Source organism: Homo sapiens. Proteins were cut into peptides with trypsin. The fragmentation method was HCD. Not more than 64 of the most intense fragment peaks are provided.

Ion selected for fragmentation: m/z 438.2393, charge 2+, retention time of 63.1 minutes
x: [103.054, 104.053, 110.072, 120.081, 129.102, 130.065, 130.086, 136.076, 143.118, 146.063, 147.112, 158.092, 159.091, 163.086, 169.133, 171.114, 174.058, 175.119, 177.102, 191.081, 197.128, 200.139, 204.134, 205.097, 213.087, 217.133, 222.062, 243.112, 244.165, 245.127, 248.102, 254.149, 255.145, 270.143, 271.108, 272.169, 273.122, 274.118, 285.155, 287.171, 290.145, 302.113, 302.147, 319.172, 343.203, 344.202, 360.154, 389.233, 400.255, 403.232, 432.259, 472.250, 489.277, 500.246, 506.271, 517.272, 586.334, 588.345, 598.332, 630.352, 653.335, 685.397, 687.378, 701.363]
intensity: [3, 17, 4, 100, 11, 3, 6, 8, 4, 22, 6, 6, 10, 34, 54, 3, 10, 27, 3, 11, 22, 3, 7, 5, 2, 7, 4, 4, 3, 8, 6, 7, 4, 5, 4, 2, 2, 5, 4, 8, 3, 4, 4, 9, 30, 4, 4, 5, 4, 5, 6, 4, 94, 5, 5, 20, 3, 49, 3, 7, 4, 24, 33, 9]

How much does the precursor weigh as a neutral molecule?
874.464 Da, where the mass equals 2 times (m/z − 1.00728).

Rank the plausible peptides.
[+43.0058]-FPVGLGSR (0.99)

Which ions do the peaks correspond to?
175.119 (y1), 319.172 (y3), 432.259 (y4), 489.277 (y5), 588.345 (y6), 685.397 (y7), 343.203 (y7^2), 191.081 (b1), 701.363 (b7), 158.092 (y1-NH3), 245.127 (y2-NH3), 302.147 (y3-NH3), 472.250 (y5-NH3), 163.086 (a1), 143.118 (internal GL-CO), 169.133 (internal PV-CO), 171.114 (internal GL), 197.128 (internal PV), 254.149 (internal PVG), 120.081 (immonium F)